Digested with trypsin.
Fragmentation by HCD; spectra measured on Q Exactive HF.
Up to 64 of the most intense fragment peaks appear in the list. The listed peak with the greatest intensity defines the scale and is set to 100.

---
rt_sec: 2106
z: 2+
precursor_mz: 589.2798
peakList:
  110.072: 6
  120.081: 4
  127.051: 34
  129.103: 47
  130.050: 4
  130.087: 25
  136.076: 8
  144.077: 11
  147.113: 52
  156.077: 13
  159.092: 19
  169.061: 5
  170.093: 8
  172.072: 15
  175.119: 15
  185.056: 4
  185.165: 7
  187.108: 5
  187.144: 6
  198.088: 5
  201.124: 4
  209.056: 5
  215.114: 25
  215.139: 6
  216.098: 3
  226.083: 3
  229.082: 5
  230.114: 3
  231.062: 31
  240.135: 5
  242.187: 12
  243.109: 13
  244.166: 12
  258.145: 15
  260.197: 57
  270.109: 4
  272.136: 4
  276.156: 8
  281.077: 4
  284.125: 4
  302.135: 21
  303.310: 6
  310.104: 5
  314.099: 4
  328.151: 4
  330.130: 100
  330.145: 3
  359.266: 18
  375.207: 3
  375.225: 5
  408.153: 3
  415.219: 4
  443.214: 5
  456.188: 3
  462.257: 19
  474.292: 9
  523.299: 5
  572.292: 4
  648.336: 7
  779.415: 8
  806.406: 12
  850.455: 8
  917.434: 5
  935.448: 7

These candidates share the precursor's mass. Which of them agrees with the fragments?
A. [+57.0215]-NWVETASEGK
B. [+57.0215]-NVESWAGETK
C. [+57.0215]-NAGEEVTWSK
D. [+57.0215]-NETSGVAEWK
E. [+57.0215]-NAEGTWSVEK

Answer: E

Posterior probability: 0.90
Peak identities:
* 129.10 = y1-H2O
* 130.09 = y1-NH3
* 144.08 = a1
* 147.11 = y1
* 159.09 = imm(W)
* 172.07 = b1
* 215.11 = a2
* 226.08 = b2-NH3
* 243.11 = b2
* 258.15 = y2-H2O
* 276.16 = y2
* 375.23 = y3
* 462.26 = y4
* 648.34 = y5
* 806.41 = y7
* 917.43 = y8-H2O
* 935.45 = y8